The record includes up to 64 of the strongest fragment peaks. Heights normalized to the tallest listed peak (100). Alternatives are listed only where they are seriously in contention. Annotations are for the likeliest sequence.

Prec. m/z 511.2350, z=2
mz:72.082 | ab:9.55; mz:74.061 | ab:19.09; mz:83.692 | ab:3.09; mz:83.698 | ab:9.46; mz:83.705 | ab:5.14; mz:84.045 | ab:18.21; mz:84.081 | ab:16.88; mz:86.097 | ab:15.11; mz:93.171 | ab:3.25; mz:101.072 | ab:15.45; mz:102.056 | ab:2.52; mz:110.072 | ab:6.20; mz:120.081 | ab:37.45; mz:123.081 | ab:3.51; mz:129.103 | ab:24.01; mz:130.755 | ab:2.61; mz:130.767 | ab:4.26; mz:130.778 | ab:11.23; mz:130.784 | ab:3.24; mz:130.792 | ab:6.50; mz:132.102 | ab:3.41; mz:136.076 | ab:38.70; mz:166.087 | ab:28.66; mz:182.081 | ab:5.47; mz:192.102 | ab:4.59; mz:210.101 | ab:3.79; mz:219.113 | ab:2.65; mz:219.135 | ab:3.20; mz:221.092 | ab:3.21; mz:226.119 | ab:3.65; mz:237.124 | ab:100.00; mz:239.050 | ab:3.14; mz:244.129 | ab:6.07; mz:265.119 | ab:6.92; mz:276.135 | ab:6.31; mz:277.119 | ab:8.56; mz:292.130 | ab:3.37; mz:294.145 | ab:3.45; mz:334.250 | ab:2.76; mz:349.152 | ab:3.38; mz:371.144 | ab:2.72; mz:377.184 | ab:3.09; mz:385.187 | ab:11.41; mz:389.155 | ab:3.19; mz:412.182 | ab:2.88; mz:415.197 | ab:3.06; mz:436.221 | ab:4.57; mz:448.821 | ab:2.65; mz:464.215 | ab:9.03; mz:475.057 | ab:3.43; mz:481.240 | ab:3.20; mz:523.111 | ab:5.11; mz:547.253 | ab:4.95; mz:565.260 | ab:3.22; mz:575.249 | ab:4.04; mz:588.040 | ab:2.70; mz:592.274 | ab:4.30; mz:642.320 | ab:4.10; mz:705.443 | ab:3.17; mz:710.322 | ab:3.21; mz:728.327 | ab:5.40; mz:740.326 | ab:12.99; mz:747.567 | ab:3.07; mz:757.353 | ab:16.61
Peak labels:
166.09  y1 +F
294.15  y2 +Q
642.32  y5 +KGY
757.35  y6 +D
265.12  b2 +TY
565.26  b5 +DKG
728.33  b6 +Y
276.14  y2-H2O
277.12  y2-NH3
740.33  y6-NH3
547.25  b5-H2O
710.32  b6-H2O
74.06  a1
237.12  a2
221.09  int GY
244.13  int DK
292.13  int YQ
349.15  int GYQ
464.22  int YDKG
84.05  imm(Q-NH3)
84.08  imm(K-NH3)
101.07  imm(Q)
120.08  imm(F)
136.08  imm(Y)
Assignment: TYDKGYQF
How sure: very high, 99%
Modified residues: none; Molecular formula: C48H64N10O15; Calculated mass: 1020.4553 Da; Intensity explained: 65%; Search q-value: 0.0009; Protein: Peroxisomal targeting signal 1 receptor (PEX5, P50542); Residues: 319-326; Order taken from the database: T1-Y2, K4-G5

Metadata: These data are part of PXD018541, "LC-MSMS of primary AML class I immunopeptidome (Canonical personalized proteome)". Derived from Homo sapiens. Recorded for this sample: material: leukemic blasts; clinical group: acute myeloid leukemia; extract: MHC class I peptides. Undigested sample; no protease applied. The mass spectrometer was Q Exactive HF.